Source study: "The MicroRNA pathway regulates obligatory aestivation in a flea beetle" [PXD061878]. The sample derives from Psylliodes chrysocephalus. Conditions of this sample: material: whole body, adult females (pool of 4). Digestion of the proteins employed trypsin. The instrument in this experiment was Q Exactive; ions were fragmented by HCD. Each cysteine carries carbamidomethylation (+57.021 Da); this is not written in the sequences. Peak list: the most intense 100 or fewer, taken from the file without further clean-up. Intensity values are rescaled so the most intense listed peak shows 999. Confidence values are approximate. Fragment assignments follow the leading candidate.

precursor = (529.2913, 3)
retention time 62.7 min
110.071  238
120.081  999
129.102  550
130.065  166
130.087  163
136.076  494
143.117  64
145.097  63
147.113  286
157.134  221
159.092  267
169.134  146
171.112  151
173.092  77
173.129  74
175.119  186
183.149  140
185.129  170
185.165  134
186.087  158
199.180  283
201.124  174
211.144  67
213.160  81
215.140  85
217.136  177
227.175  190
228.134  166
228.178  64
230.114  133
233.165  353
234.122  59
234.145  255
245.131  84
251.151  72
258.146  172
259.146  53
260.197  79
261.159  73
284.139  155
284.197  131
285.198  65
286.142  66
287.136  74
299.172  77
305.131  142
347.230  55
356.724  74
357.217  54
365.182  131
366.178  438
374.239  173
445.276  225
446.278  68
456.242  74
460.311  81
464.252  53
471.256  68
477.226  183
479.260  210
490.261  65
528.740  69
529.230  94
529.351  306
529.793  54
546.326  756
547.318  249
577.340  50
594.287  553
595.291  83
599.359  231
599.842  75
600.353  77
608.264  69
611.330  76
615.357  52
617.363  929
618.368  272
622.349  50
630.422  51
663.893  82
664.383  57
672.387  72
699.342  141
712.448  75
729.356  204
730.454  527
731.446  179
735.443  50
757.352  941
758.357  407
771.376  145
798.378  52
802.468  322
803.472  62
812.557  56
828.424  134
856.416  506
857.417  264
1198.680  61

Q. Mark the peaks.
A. 147.113 is y1 +K, 260.197 is y2 +L, 374.239 is y3 +N, 445.276 is y4 +A, 546.326 is y5 +T, 617.363 is y6 +A, 730.454 is y7 +L, 366.178 is b3 +DLH, 479.260 is b4 +L, 594.287 is b5 +D, 757.352 is b6 +Y, 856.416 is b7 +V, 129.102 is y1-H2O, 130.087 is y1-NH3, 357.217 is y3-NH3, 599.359 is y6-H2O, 356.724 is y7-H2O^2, 201.124 is a2, 729.356 is a6, 828.424 is a7, 145.097 is int. AT-CO, 157.134 is int. LA-CO, 173.092 is int. AT, 185.129 is int. LA, 185.165 is int. VL-CO, 186.087 is int. AN, 213.160 is int. VL, 228.134 is int. NL, 251.151 is int. LH, 284.197 is int. VLA, 287.136 is int. TAN, 299.172 is int. ANL, 110.071 is immonium H, 136.076 is immonium Y, 446.278 is y4 isotope, 595.291 is b5 isotope, 618.368 is y6 isotope, 758.357 is b6 isotope, 857.417 is b7 isotope

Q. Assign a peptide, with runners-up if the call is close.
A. DLHLDYVLATANLK, probability 0.99

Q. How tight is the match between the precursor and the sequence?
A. m/z (calc) = 529.2910; error = +0.6 ppm.